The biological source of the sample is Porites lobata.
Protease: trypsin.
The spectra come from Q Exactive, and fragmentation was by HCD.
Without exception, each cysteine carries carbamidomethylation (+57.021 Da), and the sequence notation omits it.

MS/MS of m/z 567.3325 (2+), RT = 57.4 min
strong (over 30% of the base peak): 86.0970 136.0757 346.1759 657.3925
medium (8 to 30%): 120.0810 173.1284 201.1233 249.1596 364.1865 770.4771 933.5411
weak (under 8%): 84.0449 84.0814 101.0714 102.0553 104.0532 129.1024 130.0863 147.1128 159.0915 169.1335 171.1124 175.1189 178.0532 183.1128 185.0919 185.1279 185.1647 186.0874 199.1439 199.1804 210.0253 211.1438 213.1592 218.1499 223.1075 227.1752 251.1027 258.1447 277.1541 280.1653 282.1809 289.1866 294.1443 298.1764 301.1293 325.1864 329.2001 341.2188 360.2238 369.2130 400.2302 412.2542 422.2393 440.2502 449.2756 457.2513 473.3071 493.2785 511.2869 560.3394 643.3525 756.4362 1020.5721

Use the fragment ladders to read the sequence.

The precursor appears at m/z 567.3325 with charge 2+; its neutral mass is 1132.650 Da.

y ions in order from the C-terminus, measured from water plus a proton (19.018):
y1 147.1128: +128.0950 = K
y2 218.1499: +71.0371 = A
y3 289.1866: +71.0367 = A
y4 360.2238: +71.0372 = A
y5 473.3071: +113.0833 = L/I
y6 560.3394: +87.0323 = S
y7 657.3925: +97.0531 = P
y8 770.4771: +113.0846 = L/I
y9 933.5411: +163.0640 = Y
y10 1020.5721: +87.0310 = S
Step from the last y ion to MH+: 113.09 = L/I

With a proton (1.007) as the starting point, the b ladder from the N-terminus reads:
b2 201.1233: +200.1160 = maybe L/I + S, or T + V; order not shown
b3 364.1865: +163.0632 = Y

The sequence assigned to this spectrum is ISYIPSLAAAK, and its computed mass is 1132.649 Da. The ladders do not distinguish L from I.

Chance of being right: 0.99
Interpreted peaks: 147.11 is y1 +K | 218.15 is y2 +A | 289.19 is y3 +A | 360.22 is y4 +A | 473.31 is y5 +L | 560.34 is y6 +S | 657.39 is y7 +P | 329.20 is y7²⁺ | 770.48 is y8 +I | 933.54 is y9 +Y | 1020.57 is y10 +S | 201.12 is b2 +IS | 364.19 is b3 +Y | 129.10 is y1-H2O | 130.09 is y1-NH3 | 183.11 is b2-H2O | 346.18 is b3-H2O | 756.44 is b7-H2O | 173.13 is a2 | 185.09 is internal PS | 185.13 is internal LA | 211.14 is internal IP | 223.11 is internal SY-CO | 249.16 is internal YI-CO | 251.10 is internal SY | 277.15 is internal YI | 280.17 is internal IPS-H2O | 298.18 is internal IPS | 369.21 is internal PSLA | 440.25 is internal PSLAA | 511.29 is internal PSLAAA | 84.08 is immonium K-NH3 | 86.10 is immonium L/I | 136.08 is immonium Y